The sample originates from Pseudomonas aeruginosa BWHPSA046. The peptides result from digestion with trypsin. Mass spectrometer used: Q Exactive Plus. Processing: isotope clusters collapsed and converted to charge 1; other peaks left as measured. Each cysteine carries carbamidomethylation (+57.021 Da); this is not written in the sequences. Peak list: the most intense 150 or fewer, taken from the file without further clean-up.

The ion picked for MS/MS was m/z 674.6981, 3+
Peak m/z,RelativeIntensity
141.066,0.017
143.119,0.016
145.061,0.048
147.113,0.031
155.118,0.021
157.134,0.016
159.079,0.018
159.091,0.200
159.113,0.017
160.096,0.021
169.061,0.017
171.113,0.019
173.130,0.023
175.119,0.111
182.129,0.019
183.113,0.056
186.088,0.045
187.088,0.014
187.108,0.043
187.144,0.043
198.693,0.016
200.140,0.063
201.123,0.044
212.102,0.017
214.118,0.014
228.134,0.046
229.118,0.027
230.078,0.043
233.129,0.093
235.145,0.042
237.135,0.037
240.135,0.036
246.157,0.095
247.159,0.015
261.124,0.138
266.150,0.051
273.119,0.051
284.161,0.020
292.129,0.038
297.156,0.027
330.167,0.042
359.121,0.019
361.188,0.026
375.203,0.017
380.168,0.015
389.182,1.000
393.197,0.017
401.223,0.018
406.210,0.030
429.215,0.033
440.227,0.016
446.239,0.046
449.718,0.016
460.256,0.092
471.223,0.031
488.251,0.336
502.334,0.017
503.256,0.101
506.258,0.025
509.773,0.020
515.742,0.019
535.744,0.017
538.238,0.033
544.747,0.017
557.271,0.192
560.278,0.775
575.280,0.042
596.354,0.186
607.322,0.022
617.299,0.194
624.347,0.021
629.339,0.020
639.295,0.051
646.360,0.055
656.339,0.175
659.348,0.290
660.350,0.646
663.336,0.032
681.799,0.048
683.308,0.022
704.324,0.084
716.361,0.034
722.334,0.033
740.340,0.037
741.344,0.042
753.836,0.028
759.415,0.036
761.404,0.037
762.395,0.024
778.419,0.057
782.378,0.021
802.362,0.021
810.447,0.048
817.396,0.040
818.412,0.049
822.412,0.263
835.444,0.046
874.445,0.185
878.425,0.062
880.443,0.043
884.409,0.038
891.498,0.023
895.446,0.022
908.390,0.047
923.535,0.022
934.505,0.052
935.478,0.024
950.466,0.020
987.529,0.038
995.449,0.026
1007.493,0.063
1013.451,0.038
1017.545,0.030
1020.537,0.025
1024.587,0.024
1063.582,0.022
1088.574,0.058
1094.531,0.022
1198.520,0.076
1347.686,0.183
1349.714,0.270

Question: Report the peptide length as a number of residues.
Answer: Length: 19 residues.

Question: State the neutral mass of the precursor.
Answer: That works out to 2021.072 Da: (m/z − 1.00728) × 3.

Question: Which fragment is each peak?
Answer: y1 +R (175.119); y2 +A (246.157); y6 (660.350); y7 +V (759.415); y8 +D (874.445); y9 +I (987.529); y10 +T (1088.574); b2 +VH (237.135); b6 (607.322); b7 +K(carb) (778.419); b8 +G (835.444); b9 +V (934.505); y6-CH4SO (596.354); y8-CH4SO (810.447); y8-NH3 2+ (429.215); y9-CH4SO (923.535); y10-CH4SO (1024.587); b7-NH3 (761.404); b8-NH3 (818.412); b10-H2O (1017.545); b10-NH3 2+ (509.773); b17-NH3 2+ (880.443); y2 isotope (247.159); b7-NH3 isotope (762.395)

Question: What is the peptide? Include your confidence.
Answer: VHGIEAK(carb)GVTIDVPAM(ox)VAR (prob. 0.90)

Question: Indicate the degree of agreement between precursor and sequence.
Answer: The m/z calculates to 674.6982, so the error is -0.2 ppm.